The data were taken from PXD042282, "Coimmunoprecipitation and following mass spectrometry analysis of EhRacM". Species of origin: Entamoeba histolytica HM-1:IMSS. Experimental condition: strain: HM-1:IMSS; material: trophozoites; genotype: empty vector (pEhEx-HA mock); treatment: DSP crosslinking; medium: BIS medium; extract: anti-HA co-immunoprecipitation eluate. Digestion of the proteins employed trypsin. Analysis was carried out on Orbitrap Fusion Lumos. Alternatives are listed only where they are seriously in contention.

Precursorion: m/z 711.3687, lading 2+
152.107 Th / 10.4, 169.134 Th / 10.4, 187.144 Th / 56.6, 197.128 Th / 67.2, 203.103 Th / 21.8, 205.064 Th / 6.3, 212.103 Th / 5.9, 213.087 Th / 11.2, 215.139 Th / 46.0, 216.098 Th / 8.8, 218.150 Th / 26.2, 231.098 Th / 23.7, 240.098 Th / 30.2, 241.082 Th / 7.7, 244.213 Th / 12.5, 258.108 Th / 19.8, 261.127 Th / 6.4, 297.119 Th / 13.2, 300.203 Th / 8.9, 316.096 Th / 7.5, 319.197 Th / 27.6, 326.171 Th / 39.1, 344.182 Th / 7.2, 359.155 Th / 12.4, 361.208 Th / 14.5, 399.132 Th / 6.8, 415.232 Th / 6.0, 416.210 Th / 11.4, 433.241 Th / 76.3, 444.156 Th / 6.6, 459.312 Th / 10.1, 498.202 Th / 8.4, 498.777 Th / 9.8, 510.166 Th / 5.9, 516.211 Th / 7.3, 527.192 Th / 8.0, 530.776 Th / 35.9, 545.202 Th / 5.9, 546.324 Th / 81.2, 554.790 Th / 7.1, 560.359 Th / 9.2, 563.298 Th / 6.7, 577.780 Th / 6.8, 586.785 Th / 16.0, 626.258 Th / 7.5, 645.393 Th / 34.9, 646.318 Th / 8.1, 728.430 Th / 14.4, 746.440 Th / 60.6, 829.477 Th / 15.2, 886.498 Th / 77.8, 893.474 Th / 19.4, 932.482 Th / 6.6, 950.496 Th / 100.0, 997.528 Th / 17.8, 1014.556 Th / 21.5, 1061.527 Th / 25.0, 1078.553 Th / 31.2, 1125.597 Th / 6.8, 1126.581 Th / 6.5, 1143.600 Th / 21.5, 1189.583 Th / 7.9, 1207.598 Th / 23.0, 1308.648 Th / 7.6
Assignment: LTEQGM(+15.99)TVINTAK
Est. probability: 0.99
Other contenders: none
PTMs: oxidation on M6 | Chemical formula: C59H104N16O22S | Precursor mass error: -0.2 ppm | Explained intensity: 81% | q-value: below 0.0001 | Protein: Rho-related protein racC (RACC, Q24816) | Position in protein: 133-145 | Stretches of unproven order: A12-K13
Annotation:
a2	187.144
b2-H2O	197.128
int(TE-CO)	203.103
int(GM(+15.99))	205.064
int(TE-H2O)	213.087
b2	215.139
int(NT)	216.098
y2	218.150
int(TE)	231.098
int(EQ-H2O)	240.098
int(EQ)	258.108
y3	319.197
b3-H2O	326.171
b3	344.182
int(TEQ)	359.155
y4-H2O	415.232
y4-NH3	416.210
y4	433.241
y10-H2O^2+	530.776
y5	546.324
y6	645.393
y12-NH3^2+	646.318
y7-H2O	728.430
y7	746.440
y8-CH4SO	829.477
y9-CH4SO	886.498
y8	893.474
y9-H2O	932.482
y9	950.496
y10-CH4SO	1014.556
y10-NH3	1061.527
y10	1078.553
y11-CH4SO	1143.600
y11-H2O	1189.583
y11	1207.598
y12	1308.648